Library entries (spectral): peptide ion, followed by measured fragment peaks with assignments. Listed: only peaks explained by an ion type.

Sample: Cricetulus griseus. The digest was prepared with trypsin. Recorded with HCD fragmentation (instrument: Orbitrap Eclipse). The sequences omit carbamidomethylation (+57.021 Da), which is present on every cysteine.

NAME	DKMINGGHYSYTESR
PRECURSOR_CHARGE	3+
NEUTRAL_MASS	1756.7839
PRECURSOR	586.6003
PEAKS
[175.119,5] y1; [226.118,47] b2-H2O; [244.129,30] b2; [262.150,25] y2; [357.158,13] b3-H2O; [375.167,22] b3; [391.197,5] y3; [427.204,11] b8^2;
[488.253,5] b4; [492.242,14] y4; [521.733,20] y8^2; [548.260,15] y14^3; [578.759,24] y10^2; [580.598,11] prec-H2O^3; [580.925,8] prec-NH3^3; [627.265,14] y11-NH3^2;
[635.774,67] y11^2; [655.308,29] y5; [683.312,8] y12-H2O^2; [692.315,75] y12^2; [742.335,75] y6; [748.831,12] b13^2; [749.330,14] y13-NH3^2; [757.837,100] y13^2;
[853.397,14] b8; [905.397,60] y7; [1042.461,8] y8; [1156.490,6] y10; [1270.552,12] y11
Estimated confidence: confident, 99%

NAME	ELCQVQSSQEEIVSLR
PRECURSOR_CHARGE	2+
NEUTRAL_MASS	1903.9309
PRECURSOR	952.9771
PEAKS
[175.119,21] y1; [198.088,6] internal QS-H2O; [215.139,8] a2; [216.099,4] internal QS; [225.123,3] b2-H2O; [228.134,4] internal QV; [243.136,7] b2; [288.202,6] y2;
[289.096,51] internal CQ; [356.192,3] internal QVQ; [358.208,6] y3-NH3; [375.234,45] y3; [385.153,30] b3-H2O; [388.163,14] internal CQV; [402.181,13] internal LCQ; [403.166,15] b3;
[474.303,25] y4; [513.210,19] b4-H2O; [516.221,5] internal CQVQ; [531.221,19] b4; [587.390,15] y5; [602.297,6] a5; [612.283,16] b5-H2O; [629.317,4] y11-H2O^2;
[630.292,20] b5; [716.431,13] y6; [743.380,4] y13-NH3^2; [758.348,5] b6; [823.404,4] y14-NH3^2; [827.377,6] b7-H2O; [845.469,8] y7; [973.536,14] y8;
[1060.557,34] y9; [1129.570,4] y10-H2O; [1130.580,4] y10-NH3; [1147.593,83] y10; [1257.633,11] y11-H2O; [1258.634,26] y11-NH3; [1275.650,100] y11; [1357.705,4] y12-NH3;
[1374.718,41] y12; [1485.770,5] y13-NH3; [1502.783,14] y13
Estimated confidence: probable, 90%

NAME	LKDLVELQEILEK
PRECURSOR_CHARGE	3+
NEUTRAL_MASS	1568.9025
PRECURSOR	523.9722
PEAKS
[201.123,23] internal DL-CO; [213.158,9] internal LV; [215.140,30] internal EL-CO; [229.118,28] internal DL; [242.149,13] internal LQ; [242.186,16] b2; [243.133,26] internal EL; [244.129,9] internal KD;
[258.109,20] internal QE; [258.145,28] y2-H2O; [276.155,30] y2; [328.186,19] internal DLV; [356.220,11] internal EIL; [357.215,19] b3; [371.208,38] y6-H2O^2; [389.239,51] y3;
[456.281,15] internal KDLV; [457.231,11] internal DLVE; [470.297,20] b4; [484.277,19] internal LQEI; [502.324,42] y4; [541.373,12] a5; [569.365,28] b5; [631.365,100] y5;
[680.394,13] b6-H2O; [698.408,71] b6; [741.410,10] y6-H2O; [742.404,58] y6-NH3; [759.422,66] y6; [811.496,14] b7; [872.507,29] y7; [984.526,10] y8-NH3
Estimated confidence: confident, 99%